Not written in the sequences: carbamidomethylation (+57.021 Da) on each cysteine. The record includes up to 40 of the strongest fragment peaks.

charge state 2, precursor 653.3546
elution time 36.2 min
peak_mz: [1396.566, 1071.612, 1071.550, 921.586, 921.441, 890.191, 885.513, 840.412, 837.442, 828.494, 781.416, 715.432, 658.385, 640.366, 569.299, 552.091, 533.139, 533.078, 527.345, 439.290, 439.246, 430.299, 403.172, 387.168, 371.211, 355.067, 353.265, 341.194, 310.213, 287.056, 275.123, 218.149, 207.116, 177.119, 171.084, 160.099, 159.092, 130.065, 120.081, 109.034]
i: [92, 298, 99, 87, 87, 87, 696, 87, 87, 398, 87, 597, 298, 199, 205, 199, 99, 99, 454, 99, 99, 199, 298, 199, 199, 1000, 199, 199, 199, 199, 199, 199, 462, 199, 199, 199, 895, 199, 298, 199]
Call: FSWGLGMPIVAK
Certainty: 0.99
Also possible: none close
Modifications: none
Share of listed intensity explained: 44%
Bonds covered: 7 of 11
Protein: 4-hydroxyphenylpyruvate dioxygenase (LOC101503806, A0A1S2XN93)
Position in protein: 50-61
Organism: Cicer arietinum
Order not fixed by the main ion series: F1-S2, L5-G6, I9-V10, A11-K12
Ion assignments:
- 120.081: immonium F
- 159.092: immonium W
- 207.116: a2
- 218.149: y2
- 403.172: b3-H2O
- 430.299: y4
- 527.345: y5
- 658.385: y6
- 828.494: y8
- 885.513: y9
- 1071.612: y10

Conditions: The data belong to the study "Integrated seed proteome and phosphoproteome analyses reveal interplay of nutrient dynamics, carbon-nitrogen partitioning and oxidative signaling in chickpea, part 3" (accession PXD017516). Material from Cicer arietinum was analysed. Digestion of the proteins employed trypsin. What were the spectra measured on? TripleTOF 6600.